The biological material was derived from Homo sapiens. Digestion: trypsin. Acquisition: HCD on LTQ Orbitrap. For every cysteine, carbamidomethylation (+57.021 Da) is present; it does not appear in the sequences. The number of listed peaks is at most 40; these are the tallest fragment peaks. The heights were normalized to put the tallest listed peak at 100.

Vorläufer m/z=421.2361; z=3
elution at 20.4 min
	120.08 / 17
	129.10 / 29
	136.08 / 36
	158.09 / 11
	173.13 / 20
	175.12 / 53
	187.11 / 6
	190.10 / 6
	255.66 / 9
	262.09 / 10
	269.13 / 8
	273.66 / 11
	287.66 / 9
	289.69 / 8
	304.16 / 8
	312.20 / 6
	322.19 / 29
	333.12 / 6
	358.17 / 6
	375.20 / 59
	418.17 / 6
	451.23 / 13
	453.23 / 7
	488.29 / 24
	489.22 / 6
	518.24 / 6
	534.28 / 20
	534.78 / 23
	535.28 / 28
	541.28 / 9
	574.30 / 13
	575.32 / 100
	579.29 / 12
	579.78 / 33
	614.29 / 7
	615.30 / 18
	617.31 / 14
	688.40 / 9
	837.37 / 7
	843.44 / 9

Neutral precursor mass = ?
1260.686 Da, which is the difference m/z − 1.00728 multiplied by 3.

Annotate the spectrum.
158.09 [y1-NH3], 175.12 [y1], 262.09 [NM(ox) internal], 287.66 [b5²⁺], 304.16 [y2], 333.12 [NM(ox)A internal], 358.17 [y3-NH3], 375.20 [y3], 488.29 [y4], 574.30 [b5], 575.32 [y5], 688.40 [y6]

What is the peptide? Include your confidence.
1) LKNM(ox)ALSIAER [99%]